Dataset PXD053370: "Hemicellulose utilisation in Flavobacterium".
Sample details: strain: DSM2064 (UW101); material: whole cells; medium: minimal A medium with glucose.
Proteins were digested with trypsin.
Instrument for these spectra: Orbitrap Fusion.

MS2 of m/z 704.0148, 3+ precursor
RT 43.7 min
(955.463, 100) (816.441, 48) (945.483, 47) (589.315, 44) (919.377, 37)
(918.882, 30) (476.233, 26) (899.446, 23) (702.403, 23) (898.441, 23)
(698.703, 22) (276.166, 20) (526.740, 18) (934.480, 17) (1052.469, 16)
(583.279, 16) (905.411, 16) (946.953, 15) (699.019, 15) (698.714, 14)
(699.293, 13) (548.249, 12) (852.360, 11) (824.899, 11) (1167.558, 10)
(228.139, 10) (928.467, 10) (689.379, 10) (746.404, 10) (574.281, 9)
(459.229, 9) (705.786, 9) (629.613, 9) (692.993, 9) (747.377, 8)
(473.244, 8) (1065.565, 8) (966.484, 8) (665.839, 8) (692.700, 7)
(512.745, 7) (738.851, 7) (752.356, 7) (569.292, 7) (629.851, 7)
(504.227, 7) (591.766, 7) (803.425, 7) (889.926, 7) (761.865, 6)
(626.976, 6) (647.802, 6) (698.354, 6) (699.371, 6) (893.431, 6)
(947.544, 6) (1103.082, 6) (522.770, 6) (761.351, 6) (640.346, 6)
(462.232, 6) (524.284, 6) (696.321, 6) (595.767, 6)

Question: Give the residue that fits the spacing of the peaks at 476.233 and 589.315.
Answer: Spacing 113.082 -> leucine or isoleucine (L/I), residue mass 113.084.

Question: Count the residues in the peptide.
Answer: 18 residues.

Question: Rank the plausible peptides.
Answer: SLNFDRGDFLENLLEEAK - near certain

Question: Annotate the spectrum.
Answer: 476.233 y4, 589.315 y5, 702.403 y6, 816.441 y7, 945.483 y8, 473.244 y8++, 824.899 y14++, 898.441 y15++, 955.463 y16++, 462.232 b4, 905.411 b8, 1052.469 b9, 526.740 b9++, 583.279 b10++, 647.802 b11++, 946.953 b16++, 889.926 y15-NH3++, 574.281 b10-H2O++, 752.356 b13-H2O++
Probable second peptide in the scan: KAFDLIDYVITSGVGGESIK, charge 3, m/z 704.71; its peaks: 689.379 y7, 746.404 y8, 803.425 b7, 934.480 y10, 966.484 b8